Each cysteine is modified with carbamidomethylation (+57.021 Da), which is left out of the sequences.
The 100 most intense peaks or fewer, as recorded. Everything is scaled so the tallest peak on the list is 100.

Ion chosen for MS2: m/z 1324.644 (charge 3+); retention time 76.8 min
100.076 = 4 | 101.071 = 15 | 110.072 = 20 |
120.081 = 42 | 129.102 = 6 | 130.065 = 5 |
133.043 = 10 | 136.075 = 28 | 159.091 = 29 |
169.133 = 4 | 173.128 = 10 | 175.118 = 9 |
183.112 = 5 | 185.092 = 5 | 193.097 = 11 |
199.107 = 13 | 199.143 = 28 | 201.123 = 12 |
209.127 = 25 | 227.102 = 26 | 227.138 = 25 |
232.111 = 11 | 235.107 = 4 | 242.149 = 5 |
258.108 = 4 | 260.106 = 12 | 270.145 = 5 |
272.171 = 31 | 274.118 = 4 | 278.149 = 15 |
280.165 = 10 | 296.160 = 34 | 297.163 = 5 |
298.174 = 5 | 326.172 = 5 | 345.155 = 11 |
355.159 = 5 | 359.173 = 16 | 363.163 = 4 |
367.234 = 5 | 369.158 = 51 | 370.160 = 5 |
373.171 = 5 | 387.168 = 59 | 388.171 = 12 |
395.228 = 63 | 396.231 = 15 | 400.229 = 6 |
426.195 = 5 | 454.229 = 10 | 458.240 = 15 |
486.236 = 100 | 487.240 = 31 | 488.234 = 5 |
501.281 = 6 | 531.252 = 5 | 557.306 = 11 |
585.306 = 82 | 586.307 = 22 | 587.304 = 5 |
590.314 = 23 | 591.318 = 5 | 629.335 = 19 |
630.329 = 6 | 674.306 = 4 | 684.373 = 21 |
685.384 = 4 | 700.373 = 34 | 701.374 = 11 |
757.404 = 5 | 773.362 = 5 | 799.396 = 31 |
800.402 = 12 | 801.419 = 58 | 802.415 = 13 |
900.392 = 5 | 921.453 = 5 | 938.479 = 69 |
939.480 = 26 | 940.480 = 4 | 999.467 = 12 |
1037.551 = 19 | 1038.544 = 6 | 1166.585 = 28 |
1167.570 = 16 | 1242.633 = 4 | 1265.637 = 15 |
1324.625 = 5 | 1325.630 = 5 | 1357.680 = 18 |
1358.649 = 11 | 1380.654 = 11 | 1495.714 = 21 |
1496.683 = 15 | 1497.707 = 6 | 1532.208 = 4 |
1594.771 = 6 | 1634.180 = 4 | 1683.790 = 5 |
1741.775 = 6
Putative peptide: [Delta:H(2)C(2)]-VTCVVVDISKDDPEVQFSWFVDDVEVHTAQTQPR
Chance of being right: 0.90
Also possible: none found
Calculated monoisotopic mass: 3970.9047 Da | Intensity explained: 73% | Backbone bonds with an ion: 20 of 33 | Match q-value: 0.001 | Observed mass: 3970.910 Da
Marked peaks: 486.24 -> b4; 585.31 -> b5; 938.48 -> y8; 387.17 -> b3; 801.42 -> y7; 369.16 -> b3-H2O; 120.08 -> immonium F; 700.37 -> y6; 487.24 -> b4 isotope; 799.40 -> b7; 272.17 -> y2; 159.09 -> immonium W; 1166.59 -> y10; 199.14 -> a2; 939.48 -> y8 isotope; 227.10 -> int PE; 209.13 -> b2-H2O; 227.14 -> b2; 586.31 -> b5 isotope; 1495.71 -> y13; 684.37 -> b6; 110.07 -> immonium H; 1037.55 -> y9; 629.34 -> y5; 1357.68 -> b12; 359.17 -> a3; 101.07 -> immonium Q; 458.24 -> a4; 199.11 -> int PE-CO; 800.40 -> b7 isotope; 260.11 -> int CV; 388.17 -> b3 isotope; 201.12 -> int IS; 999.47 -> y17-NH3++; 232.11 -> int CV-CO; 557.31 -> a5; 701.37 -> y6 isotope; 345.16 -> int QFS-H2O; 133.04 -> immonium C(cam); 173.13 -> int IS-CO; 454.23 -> int PEVQ; 175.12 -> y1; 1594.77 -> y14; 501.28 -> y4; 400.23 -> y3; 921.45 -> y8-NH3; 370.16 -> b3-H2O isotope; 183.11 -> int IS-H2O; 326.17 -> int PEV; 363.16 -> int QFS; 940.48 -> y8 2nd isotope; 235.11 -> int FS; 1242.63 -> b11; 274.12 -> int SW

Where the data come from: The digesting enzyme was trypsin. Tandem mass spectra were obtained on Q Exactive by means of HCD fragmentation.